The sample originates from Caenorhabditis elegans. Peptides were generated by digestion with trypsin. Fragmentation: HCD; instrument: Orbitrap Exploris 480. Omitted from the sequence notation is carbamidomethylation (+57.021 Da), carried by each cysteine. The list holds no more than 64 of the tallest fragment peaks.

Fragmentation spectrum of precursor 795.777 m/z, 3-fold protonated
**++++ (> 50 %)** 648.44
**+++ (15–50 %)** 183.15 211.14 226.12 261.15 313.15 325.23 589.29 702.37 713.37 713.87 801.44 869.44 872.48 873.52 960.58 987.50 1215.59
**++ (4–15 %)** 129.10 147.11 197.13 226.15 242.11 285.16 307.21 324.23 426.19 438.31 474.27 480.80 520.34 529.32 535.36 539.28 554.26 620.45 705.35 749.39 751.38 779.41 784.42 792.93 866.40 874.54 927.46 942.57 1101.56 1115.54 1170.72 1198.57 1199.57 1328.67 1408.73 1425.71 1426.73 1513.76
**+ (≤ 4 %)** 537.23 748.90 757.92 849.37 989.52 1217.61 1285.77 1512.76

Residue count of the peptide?
Residues: 22.

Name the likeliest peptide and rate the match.
KPVPLIPQSPLNNDAVIDNVNK
Conf.: 99%

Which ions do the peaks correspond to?
129.10 y1-H2O+; 147.11 y1+; 183.15 int. PL-CO; 197.13 int. PV; 211.14 int. PL; 226.12 int. PQ; 261.15 y2+; 307.21 b3-H2O+; 313.15 int. PQS; 324.23 int. PLI; 325.23 b3+; 474.27 y4+; 480.80 b9++; 529.32 b10++; 535.36 b5+; 554.26 int. PLNND; 589.29 y5+; 620.45 a6+; 648.44 b6+; 702.37 y6+; 713.37 y13++; 713.87 y13++ 13C; 748.90 b14-NH3++; 784.42 y7-NH3+; 792.93 b15++; 801.44 y7+; 869.44 y16++; 872.48 y8+; 942.57 b9-H2O+; 960.58 b9+; 987.50 y9+; 1170.72 b11+; 1198.57 y11-NH3+; 1199.57 y11-NH3+ 13C; 1215.59 y11+; 1328.67 y12+; 1512.76 y14+; 1513.76 y14+ 13C

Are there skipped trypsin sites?
No site was missed.

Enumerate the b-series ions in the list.
b3, b5, b6, b9, b10, b11 and b15.

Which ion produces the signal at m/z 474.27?
m/z 474.27 corresponds to y4+, i.e. the last 4 residues (NVNK), charge 1+.